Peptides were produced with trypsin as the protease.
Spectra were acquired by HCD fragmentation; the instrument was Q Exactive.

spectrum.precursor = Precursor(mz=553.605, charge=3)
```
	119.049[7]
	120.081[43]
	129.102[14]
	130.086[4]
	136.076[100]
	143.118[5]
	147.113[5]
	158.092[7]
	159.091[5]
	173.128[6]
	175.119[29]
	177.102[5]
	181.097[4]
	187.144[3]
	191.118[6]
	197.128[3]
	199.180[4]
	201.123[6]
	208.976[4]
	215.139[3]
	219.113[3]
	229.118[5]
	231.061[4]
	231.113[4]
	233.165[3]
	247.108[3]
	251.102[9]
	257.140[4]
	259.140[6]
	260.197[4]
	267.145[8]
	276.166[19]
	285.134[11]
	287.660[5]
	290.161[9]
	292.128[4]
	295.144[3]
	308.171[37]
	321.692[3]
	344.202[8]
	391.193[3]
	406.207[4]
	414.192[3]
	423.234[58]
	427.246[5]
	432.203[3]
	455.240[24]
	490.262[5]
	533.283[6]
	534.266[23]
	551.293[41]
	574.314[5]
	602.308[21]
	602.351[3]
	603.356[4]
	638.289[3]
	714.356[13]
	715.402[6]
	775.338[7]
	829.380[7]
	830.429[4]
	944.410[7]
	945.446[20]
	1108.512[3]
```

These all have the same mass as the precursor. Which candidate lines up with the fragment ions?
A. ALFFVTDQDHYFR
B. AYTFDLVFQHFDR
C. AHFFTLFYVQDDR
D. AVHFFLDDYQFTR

Answer: D

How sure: near certain, 99%
Annotated peaks: y1 = 175.119, y2 = 276.166, y3 = 423.234, y4 = 551.293, y5 = 714.356, y6 = 829.380, y7 = 944.410, b3 = 308.171, b4 = 455.240, b5 = 602.308, b8 = 945.446, b9 = 1108.512, y1-NH3 = 158.092, y2-NH3 = 259.140, y3-NH3 = 406.207, y4-H2O = 533.283, y4-NH3 = 534.266, y4-H2O++ = 267.145, b3-H2O = 290.161, a2 = 143.118, a4 = 427.246, a5 = 574.314, int LD-CO = 201.123, int LD = 229.118, int DD = 231.061, int HF-CO = 257.140, int HF = 285.134, int YQ = 292.128, int FF = 295.144, int HFF = 432.203, immonium F = 120.081, immonium Y = 136.076